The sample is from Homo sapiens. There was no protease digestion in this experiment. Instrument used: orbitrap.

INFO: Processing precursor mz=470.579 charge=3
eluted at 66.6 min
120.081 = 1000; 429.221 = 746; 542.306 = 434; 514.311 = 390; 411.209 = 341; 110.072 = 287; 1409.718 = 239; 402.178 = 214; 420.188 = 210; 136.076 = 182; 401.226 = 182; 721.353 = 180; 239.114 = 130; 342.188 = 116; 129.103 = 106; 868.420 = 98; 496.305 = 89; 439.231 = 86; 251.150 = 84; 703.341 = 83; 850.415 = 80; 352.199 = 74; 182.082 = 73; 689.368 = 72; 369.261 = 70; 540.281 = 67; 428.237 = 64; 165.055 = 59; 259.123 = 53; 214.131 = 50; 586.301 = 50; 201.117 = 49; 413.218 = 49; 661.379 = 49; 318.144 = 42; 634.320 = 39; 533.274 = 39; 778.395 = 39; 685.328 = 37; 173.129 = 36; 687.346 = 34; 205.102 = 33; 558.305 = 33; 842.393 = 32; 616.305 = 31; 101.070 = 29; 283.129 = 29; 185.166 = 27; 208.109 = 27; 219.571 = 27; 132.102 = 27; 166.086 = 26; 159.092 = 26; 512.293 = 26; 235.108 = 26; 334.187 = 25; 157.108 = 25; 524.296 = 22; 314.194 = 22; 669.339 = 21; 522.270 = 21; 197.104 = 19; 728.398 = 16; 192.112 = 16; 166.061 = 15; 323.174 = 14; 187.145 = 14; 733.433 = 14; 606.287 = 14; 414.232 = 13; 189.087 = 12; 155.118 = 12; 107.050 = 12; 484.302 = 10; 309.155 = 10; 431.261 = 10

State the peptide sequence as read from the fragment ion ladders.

The precursor ion at m/z 470.579 carries charge 3+, so its neutral mass is 1408.715 Da.

Take water plus a proton (19.018) as the start and read the y series from the C-terminus:
y1 182.082: +163.064 = Y
y2 283.129: +101.047 = T
y3 420.188: +137.059 = H
y4 533.274: +113.086 = L/I
y5 634.320: +101.046 = T
y6 721.353: +87.033 = S
y7 868.420: +147.067 = F
Subtract the last y ion from the whole peptide (MH+): 541.30 = an unread stretch

Reading from the N-terminal end, the b series starts at a proton (1.007):
b2 214.131: +213.124 = possibly G + R, or N + V (order not shown)
b3 342.188: +128.057 = Q
b4 429.221: +87.033 = S
b5 542.306: +113.085 = L/I
b6 689.368: +147.062 = F

That gives [gap 213.124]QSLFSTLHTY; these steps do not settle the rest. Each L may be isoleucine.

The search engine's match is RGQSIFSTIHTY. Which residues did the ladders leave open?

213.124: RG, 213.123 by calculation
Peptide mass: 1408.710 Da (calculated).

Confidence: 0.99
Fragment assignments: 101.070 immonium Q, 110.072 immonium H, 120.081 immonium F, 136.076 immonium Y, 182.082 y1, 189.087 internal ST, 197.104 b2-NH3, 214.131 b2, 235.108 internal FS, 239.114 internal HT, 251.150 internal IH, 283.129 y2, 314.194 a3, 334.187 internal TIH-H2O, 342.188 b3, 352.199 internal TIH, 401.226 a4, 402.178 y3-H2O, 411.209 b4-H2O, 420.188 y3, 429.221 b4, 439.231 b8++, 514.311 a5, 524.296 b5-H2O, 533.274 y4, 542.306 b5, 616.305 y5-H2O, 634.320 y5, 661.379 a6, 689.368 b6, 703.341 y6-H2O, 721.353 y6, 850.415 y7-H2O, 868.420 y7, 1409.718 precursor